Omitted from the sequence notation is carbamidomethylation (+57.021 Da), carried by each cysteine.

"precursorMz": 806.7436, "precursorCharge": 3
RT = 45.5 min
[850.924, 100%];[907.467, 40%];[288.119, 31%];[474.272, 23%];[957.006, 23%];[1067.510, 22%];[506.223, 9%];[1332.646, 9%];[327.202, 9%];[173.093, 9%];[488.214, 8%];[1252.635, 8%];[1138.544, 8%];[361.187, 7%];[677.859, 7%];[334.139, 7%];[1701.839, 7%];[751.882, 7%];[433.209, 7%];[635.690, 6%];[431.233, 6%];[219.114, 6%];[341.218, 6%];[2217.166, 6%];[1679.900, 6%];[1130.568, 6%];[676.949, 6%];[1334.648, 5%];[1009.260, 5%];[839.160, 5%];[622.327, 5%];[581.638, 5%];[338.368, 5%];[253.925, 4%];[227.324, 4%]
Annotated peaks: y10 1130.568 | y12 +SD 1332.646 | y14^2+ +GI 751.882 | y16^2+ +PT 850.924 | y17^2+ +I 907.467 | y18^2+ +V 957.006 | b2 +TA 173.093 | b3 +D 288.119 | b5 +FA 506.223 | b5-H2O 488.214 | int FA 219.114 | int ADF 334.139 | int DFAV 433.209
Proposed sequence: TADFAVIPTGISDQSGDRPELTK
Certainty: probable
Mods: none | Elemental formula: C104H168N28O38 | Theoretical neutral mass: 2417.2074 Da | Cleavages seen: 8 of 22 | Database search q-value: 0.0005

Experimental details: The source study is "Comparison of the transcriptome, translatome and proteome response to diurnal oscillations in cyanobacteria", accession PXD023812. The biological source of the sample is Synechocystis sp. PCC 6803 substr. GT-I. The sample: strain: PCC 6803 substrain GT-I; material: cells; medium: BG-11; setting: turbidostat photobioreactor, artificial day-night light regime, 7% CO2. Digestion enzyme: trypsin. Note that the data were acquired on Q Exactive HF with HCD fragmentation.